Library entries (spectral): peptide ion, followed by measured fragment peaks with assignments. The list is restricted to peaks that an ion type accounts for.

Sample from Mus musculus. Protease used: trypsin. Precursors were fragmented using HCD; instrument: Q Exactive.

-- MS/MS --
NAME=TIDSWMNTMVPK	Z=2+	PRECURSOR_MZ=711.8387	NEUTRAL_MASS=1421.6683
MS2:
  (129.102,1240) "y(1)-18"
  (130.087,585) "y(1)-17"
  (147.113,894) "y(1)"
  (159.092,1055) "immonium W"
  (187.144,10000) "a(2)"
  (215.139,1379) "b(2)"
  (216.098,543) "internal NT"
  (226.155,694) "y(2)-18"
  (229.118,198) "internal ID"
  (233.093,188) "internal TM"
  (244.165,3540) "y(2)"
  (274.118,316) "internal SW"
  (329.128,315) "internal MNT-18"
  (330.165,252) "b(3)"
  (343.233,562) "y(3)"
  (347.138,923) "internal MNT"
  (689.375,289) "y(6)"
  (820.410,528) "y(7)"
  (1208.536,545) "y(10)"
Match confidence: 99%